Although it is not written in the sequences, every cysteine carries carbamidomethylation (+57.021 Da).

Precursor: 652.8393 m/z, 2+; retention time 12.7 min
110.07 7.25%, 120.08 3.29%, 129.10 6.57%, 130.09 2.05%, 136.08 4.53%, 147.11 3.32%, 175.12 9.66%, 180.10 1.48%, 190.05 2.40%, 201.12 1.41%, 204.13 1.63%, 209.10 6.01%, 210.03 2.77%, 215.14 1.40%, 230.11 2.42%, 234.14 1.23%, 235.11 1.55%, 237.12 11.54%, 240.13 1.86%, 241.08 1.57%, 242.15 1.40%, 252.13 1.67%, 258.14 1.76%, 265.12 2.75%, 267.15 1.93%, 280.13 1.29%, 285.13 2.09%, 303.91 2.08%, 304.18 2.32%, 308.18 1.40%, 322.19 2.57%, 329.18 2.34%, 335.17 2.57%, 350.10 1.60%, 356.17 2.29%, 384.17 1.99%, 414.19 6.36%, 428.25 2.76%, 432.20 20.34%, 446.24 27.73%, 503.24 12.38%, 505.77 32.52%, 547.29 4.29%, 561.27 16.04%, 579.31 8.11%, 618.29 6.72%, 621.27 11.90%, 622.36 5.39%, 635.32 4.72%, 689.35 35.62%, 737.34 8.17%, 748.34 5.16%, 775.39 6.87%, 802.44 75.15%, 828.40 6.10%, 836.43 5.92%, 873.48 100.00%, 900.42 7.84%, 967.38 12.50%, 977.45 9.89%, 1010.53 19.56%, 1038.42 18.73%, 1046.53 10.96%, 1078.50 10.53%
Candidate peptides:
1. FFHAIKDGVDR	99%
Chemical formula: C60H89N17O16; Explained intensity: 65%; Bonds covered: 8 of 10; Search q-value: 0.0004; Observed mass: 1303.664 Da; Residues whose order the peaks leave open: G8-D10
Peak identities:
110.07 7.25% <immonium H>, 120.08 3.29% <immonium F>, 129.10 6.57% <n/a>, 130.09 2.05% <n/a>, 136.08 4.53% <n/a>, 147.11 3.32% <n/a>, 175.12 9.66% <y1>, 180.10 1.48% <n/a>, 190.05 2.40% <n/a>, 201.12 1.41% <n/a>, 204.13 1.63% <n/a>, 209.10 6.01% <internal HA>, 210.03 2.77% <n/a>, 215.14 1.40% <n/a>, 230.11 2.42% <n/a>, 234.14 1.23% <n/a>, 235.11 1.55% <n/a>, 237.12 11.54% <n/a>, 240.13 1.86% <n/a>, 241.08 1.57% <n/a>, 242.15 1.40% <n/a>, 252.13 1.67% <n/a>, 258.14 1.76% <n/a>, 265.12 2.75% <n/a>, 267.15 1.93% <a2>, 280.13 1.29% <n/a>, 285.13 2.09% <internal FH>, 303.91 2.08% <n/a>, 304.18 2.32% <n/a>, 308.18 1.40% <n/a>, 322.19 2.57% <internal HAI>, 329.18 2.34% <n/a>, 335.17 2.57% <n/a>, 350.10 1.60% <n/a>, 356.17 2.29% <internal FHA>, 384.17 1.99% <n/a>, 414.19 6.36% <b3-H2O>, 428.25 2.76% <internal AIKD>, 432.20 20.34% <b3>, 446.24 27.73% <y4>, 503.24 12.38% <b4>, 505.77 32.52% <y9^2>, 547.29 4.29% <n/a>, 561.27 16.04% <y5>, 579.31 8.11% <y10^2>, 618.29 6.72% <n/a>, 621.27 11.90% <n/a>, 622.36 5.39% <n/a>, 635.32 4.72% <n/a>, 689.35 35.62% <y6>, 737.34 8.17% <n/a>, 748.34 5.16% <n/a>, 775.39 6.87% <n/a>, 802.44 75.15% <y7>, 828.40 6.10% <n/a>, 836.43 5.92% <n/a>, 873.48 100.00% <y8>, 900.42 7.84% <n/a>, 967.38 12.50% <n/a>, 977.45 9.89% <n/a>, 1010.53 19.56% <y9>, 1038.42 18.73% <n/a>, 1046.53 10.96% <n/a>, 1078.50 10.53% <n/a>

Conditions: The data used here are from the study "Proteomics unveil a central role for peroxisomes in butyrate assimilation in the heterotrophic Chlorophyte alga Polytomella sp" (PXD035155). Species sampled: Polytomella sp. SAG 198.80. Sample conditions: strain: SAG 198.80; material: cells; medium: HAP medium with acetate (1 gC/L); time: exponential growth phase. Digestion was done with trypsin. The measurements were made on Q Exactive HF.